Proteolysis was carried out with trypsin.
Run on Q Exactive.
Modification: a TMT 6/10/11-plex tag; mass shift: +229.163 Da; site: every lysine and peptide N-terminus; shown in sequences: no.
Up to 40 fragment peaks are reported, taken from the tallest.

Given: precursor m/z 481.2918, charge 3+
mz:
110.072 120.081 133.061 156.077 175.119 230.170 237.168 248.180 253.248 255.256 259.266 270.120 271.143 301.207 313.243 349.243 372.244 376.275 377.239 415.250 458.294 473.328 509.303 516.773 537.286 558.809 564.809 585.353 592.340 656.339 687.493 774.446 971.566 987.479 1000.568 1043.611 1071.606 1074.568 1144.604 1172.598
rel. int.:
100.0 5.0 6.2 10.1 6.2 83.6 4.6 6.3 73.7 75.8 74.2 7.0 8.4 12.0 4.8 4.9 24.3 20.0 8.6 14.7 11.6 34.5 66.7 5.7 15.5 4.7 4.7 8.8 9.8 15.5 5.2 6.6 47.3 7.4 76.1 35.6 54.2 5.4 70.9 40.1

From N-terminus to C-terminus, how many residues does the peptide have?
It contains 9 residues.

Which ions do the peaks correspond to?
376.275 (y1 +K), 473.328 (y2 +P), 237.168 (y2 2+), 301.207 (b1 +A), 372.244 (b2 +A), 509.303 (b3 +H), 656.339 (b4 +M[+15.9949]), 592.340 (b4-CH4SO), 110.072 (H immonium), 230.170 (intact tag)

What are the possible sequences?
  AAHM[+15.9949]LSLPK 0.99

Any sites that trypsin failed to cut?
No.

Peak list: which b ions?
b1, b2, b3 and b4.

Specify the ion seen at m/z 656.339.
mz=656.339; ion=b4; description=the first 4 residues (AAHM), charge 1+

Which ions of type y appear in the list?
y1 and y2.